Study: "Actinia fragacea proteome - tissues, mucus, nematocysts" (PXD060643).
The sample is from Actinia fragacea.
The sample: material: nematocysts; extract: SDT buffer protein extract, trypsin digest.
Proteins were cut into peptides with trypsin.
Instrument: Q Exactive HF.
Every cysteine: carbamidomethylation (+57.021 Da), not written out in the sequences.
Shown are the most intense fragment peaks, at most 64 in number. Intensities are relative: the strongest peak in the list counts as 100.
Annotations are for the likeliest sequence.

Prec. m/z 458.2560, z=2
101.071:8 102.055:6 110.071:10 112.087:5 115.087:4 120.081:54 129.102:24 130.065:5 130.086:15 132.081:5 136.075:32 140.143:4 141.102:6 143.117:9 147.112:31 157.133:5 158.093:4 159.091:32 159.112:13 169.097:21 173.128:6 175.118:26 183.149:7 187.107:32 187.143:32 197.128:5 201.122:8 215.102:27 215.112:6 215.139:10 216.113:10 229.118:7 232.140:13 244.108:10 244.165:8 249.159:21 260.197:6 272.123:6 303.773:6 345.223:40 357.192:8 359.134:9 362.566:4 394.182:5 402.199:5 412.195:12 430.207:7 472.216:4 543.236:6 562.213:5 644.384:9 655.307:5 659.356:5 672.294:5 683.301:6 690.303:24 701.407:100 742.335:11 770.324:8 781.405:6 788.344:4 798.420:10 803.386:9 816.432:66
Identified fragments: y1 +R (175.118); y2 +G (232.140); y3 +L (345.223); y5 +WL (644.384); y6 +G (701.407); y7 +D (816.432); b2 +VD (215.102); b3 +G (272.123); y1-NH3 (158.093); y2-NH3 (215.112); y7-H2O (798.420); a2 (187.107); int. GW-CO (216.113); int. GW (244.108); int. GWL (357.192); int. DGW (359.134); int. DGWL (472.216); imm. R-NH3 (112.087); imm. W (159.091)
Interpretation: VDGWLLGR [99%]
Chemical formula: C42H66N12O11
Calculated monoisotopic mass: 914.4974 Da
Error: +0.1 ppm
Protein: non-specific serine/threonine protein kinase (LOC116303209, A0A6P8INW3)
Location: 872-879